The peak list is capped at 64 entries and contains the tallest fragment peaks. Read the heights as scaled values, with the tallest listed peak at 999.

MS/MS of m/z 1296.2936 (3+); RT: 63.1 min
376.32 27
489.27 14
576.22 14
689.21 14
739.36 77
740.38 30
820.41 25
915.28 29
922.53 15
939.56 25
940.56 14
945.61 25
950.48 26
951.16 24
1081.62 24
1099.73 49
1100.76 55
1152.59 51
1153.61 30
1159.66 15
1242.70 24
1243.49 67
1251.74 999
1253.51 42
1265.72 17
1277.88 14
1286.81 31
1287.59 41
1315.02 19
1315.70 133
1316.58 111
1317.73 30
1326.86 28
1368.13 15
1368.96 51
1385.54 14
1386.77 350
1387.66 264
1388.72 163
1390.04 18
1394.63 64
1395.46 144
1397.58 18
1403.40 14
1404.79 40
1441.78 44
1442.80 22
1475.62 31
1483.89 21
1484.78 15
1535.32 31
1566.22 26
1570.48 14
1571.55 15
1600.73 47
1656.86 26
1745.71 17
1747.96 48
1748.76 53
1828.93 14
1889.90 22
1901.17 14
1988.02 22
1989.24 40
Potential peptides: {"[+229.1629]-SSWVMTC[+57.0215]AYAPSGNFVAC[+57.0215]GGLDNIC[+57.0215]SIYSLK[+229.1629]": "confident"}
Modifications: a TMT 6/10/11-plex tag on the N-terminus, carbamidomethylation on C7, carbamidomethylation on C18, carbamidomethylation on C25 and a TMT 6/10/11-plex tag on K31
Elemental formula: C165[13C]8H266N40[15N]2O51S4
Precursor error: -0.4 ppm
Bond coverage: 10 of 30
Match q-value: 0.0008
Source protein: Guanine nucleotide-binding protein G(I)/G(S)/G(T) subunit beta-2 (GNB2, P62879)
Species: Homo sapiens
Precursor neutral mass: 3885.859 Da
Marked peaks:
b10+	1386.77
b10+ isotope	1387.66
b9+	1315.70
b9+ isotope	1316.58
b8+	1152.59
y7+	1099.73
y10+	1441.78
y22++	1286.81
b8+ isotope	1153.61
y9+	1326.86
y15++	950.48
y6+	939.56
b5+	820.41
b16+	1988.02
y10+ isotope	1442.80
y6+ isotope	940.56
y14+	1828.93

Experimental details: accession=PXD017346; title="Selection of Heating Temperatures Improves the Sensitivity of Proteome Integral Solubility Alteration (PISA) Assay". The sample is from Homo sapiens. Sample details: material: cell line lysate. The peptides result from digestion with trypsin. Fragmentation was carried out by CID, with Orbitrap Fusion as the instrument. Fragment tolerance: 0.5 m/z.